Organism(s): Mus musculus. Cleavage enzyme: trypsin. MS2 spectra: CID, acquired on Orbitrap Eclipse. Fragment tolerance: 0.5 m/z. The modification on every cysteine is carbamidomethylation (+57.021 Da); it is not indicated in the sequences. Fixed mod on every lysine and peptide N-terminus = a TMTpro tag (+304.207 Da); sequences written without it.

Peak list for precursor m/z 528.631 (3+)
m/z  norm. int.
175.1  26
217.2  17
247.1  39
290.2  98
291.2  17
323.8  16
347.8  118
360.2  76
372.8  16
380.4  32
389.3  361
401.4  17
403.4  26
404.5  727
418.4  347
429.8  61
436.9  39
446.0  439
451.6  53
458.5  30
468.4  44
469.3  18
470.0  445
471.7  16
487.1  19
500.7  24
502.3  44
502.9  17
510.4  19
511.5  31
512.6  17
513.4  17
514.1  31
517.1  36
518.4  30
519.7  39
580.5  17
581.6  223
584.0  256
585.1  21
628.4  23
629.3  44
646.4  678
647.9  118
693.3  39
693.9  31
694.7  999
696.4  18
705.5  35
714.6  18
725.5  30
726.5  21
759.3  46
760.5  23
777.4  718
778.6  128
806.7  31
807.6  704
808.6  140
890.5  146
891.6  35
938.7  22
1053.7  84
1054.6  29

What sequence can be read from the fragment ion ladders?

Taking the precursor at m/z 528.631 with its charge of 3+, we get a neutral mass of 1582.871 Da.

y ladder, read from the C-terminal end, beginning with water plus a proton (19.018):
y1 175.1: +156.1 = R
y2 290.2: +115.1 = D
y3 418.4: +128.2 = Q
y5 646.4: +228.0 = a gap (could be D + L/I, or E + V, or M + P, or N + N, in either order)
y6 777.4: +131.0 = M
y7 890.5: +113.1 = L/I
Subtract the last y ion from the whole peptide (MH+): 693.4 = a gap, left open

We read the b series from the N-terminus, starting from a proton (1.007):
b1 468.4: +467.4 = Y with the terminal +304.21
b2 581.6: +113.2 = L/I
b3 694.7: +113.1 = L/I
b4 807.6: +112.9 = L/I
b5 938.7: +131.1 = M
b6 1053.7: +115.0 = D

Given the precursor mass, the b ion at 1053.7 and the y ion at 418.4 break bonds that are 112.8 apart: L/I

This spectrum was matched to YLLLMDLQDR, which has a computed mass of 1582.871 Da. The ladders do not distinguish L from I.

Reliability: 99%
What each peak is: 694.7 = b3; 404.5 = b4^2+; 777.4 = y6; 807.6 = b4; 646.4 = y5; 470.0 = b5^2+; 446.0 = y7^2+; 389.3 = y6^2+; 418.4 = y3; 584.0 = b7^2+; 581.6 = b2; 890.5 = y7; 808.6 = b4 isotope; 778.6 = y6 isotope; 347.8 = b3^2+; 647.9 = b8^2+; 290.2 = y2; 1053.7 = b6; 502.3 = y8^2+; 468.4 = b1; 436.9 = y7-H2O^2+; 891.6 = y7 isotope; 705.5 = b9^2+; 380.4 = y6-H2O^2+; 518.4 = b6-H2O^2+; 1054.6 = b6 isotope; 175.1 = y1; 628.4 = y5-H2O; 938.7 = b5; 469.3 = b1 isotope